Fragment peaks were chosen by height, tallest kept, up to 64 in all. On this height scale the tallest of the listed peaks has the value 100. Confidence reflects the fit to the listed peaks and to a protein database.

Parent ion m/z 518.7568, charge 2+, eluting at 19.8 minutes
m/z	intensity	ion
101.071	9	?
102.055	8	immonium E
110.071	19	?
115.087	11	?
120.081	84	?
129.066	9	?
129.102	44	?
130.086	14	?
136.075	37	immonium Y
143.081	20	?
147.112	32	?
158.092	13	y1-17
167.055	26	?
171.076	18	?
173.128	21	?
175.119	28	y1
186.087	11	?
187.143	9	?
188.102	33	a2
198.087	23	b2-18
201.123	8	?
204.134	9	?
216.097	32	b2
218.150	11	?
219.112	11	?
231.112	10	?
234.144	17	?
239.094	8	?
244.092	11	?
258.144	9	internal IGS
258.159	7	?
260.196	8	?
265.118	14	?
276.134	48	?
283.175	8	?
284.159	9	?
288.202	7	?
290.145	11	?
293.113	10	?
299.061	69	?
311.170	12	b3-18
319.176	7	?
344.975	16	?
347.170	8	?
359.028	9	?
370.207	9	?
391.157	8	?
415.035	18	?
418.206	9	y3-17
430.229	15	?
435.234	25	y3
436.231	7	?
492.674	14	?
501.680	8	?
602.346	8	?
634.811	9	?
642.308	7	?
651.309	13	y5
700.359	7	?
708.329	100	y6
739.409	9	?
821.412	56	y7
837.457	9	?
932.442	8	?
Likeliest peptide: NTIGSEPYR [99%]
Mods: none
Molecular formula: C44H69N13O16
Monoisotopic mass: 1035.4985 Da
Explained intensity: 34%
Neutral mass: 1035.499 Da
Order taken from the database: N1-T2, S5-E6, P7-Y8

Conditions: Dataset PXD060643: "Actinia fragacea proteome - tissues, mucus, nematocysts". The sample derives from Actinia fragacea. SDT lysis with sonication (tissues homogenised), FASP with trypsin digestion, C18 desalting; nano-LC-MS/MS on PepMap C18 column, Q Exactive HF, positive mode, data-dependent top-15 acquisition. Conditions of this sample: material: nematocysts; extract: SDT buffer protein extract, trypsin digest. The protease here was trypsin. The instrument in this experiment was Q Exactive HF.